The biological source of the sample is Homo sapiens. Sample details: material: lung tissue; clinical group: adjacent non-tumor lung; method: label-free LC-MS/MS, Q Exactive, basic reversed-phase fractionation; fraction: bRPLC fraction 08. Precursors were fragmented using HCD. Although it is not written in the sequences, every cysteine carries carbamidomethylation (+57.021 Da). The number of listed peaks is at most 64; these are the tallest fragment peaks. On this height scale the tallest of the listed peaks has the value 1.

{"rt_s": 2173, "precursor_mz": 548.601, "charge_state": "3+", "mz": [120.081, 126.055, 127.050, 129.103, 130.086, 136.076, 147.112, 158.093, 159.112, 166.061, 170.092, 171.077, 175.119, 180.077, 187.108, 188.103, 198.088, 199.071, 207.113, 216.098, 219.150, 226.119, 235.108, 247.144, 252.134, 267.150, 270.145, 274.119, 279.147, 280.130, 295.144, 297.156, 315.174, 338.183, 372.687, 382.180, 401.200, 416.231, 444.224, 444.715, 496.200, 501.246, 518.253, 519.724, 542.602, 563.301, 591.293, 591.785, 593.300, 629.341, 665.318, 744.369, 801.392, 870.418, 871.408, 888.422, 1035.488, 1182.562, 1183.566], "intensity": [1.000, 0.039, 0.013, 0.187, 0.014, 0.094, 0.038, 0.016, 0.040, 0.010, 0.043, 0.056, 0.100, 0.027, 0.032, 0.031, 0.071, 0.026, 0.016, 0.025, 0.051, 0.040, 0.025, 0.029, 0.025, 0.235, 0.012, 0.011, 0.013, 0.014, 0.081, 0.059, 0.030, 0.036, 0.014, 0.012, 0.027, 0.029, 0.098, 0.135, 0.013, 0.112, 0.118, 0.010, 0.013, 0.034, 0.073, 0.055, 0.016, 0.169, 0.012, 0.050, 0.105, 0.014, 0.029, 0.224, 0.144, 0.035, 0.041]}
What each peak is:
120.081: immonium F
267.150: FF-CO internal
888.422: y7
629.341: y4
1035.488: y8
444.715: y7^2+
518.253: y8^2+
501.246: y3
801.392: y6
175.119: y1
444.224: b4-H2O
136.076: immonium Y
295.144: FF internal
591.293: b5-H2O
198.088: b2-H2O
297.156: b3-H2O
591.785: y9^2+
219.150: VF-CO internal
744.369: y5
1183.566: y9 13C
159.112: SV-CO internal
338.183: y2
1182.562: y9
187.108: SV internal
188.103: a2
315.174: y4^2+
247.144: VF internal
401.200: y6^2+
199.071: b2-NH3
235.108: FS internal
216.098: b2
207.113: FS-CO internal
158.093: y1-NH3
870.418: y7-H2O
372.687: y5^2+
542.602: precursor-H2O^3+
665.318: y10^2+
Proposed peptide: QSVFFFSGDKYYR
Confidence in the match: 0.99
PTMs: none; Formula: C79H106N18O21; Organism: Homo sapiens; Order not shown by the fragments: Q1-S2